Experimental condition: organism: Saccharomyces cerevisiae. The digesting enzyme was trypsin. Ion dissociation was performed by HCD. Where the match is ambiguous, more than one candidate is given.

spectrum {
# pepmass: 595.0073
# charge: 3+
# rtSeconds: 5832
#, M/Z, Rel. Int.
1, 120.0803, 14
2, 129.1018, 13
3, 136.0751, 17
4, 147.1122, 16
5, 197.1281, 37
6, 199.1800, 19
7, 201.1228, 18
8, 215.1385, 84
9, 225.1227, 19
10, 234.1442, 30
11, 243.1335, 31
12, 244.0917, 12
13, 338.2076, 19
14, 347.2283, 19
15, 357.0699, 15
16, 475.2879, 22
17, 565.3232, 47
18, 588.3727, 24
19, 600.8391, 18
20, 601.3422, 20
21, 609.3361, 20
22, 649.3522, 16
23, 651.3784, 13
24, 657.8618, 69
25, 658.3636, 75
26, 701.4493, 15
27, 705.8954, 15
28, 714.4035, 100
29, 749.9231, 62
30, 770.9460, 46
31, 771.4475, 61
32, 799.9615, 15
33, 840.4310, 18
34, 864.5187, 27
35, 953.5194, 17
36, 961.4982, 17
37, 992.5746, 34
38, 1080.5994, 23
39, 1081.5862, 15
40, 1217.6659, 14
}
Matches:
1) ELLLNAHQYLIQLSK: 0.99
Modified residues: none; Chemical formula: C82H135N21O23; Calculated monoisotopic mass: 1782.0040 Da; Cleavages seen: 13 of 14; Measured neutral mass: 1782.000 Da; Order taken from the database: E1-L2
Peak annotations:
| m/z | ion |
|---|---|
| 714.40 | y12^2 |
| 215.14 | a2 |
| 658.36 | y11^2 iso1 |
| 657.86 | y11^2 |
| 771.45 | y13^2 iso1 |
| 565.32 | y9^2 |
| 770.95 | y13^2 |
| 992.57 | y8 |
| 243.13 | b2 |
| 234.14 | y2 |
| 864.52 | y7 |
| 588.37 | y5 |
| 475.29 | y4 |
| 601.34 | y10^2 iso1 |
| 347.23 | y3 |
| 225.12 | b2-H2O |
| 338.21 | b3-H2O |
| 600.84 | y10^2 |
| 201.12 | int(LS) |
| 136.08 | imm. Y |
| 649.35 | y11-NH3^2 |
| 147.11 | y1 |
| 701.45 | y6 |
| 705.90 | y12-NH3^2 |
| 129.10 | y1-H2O |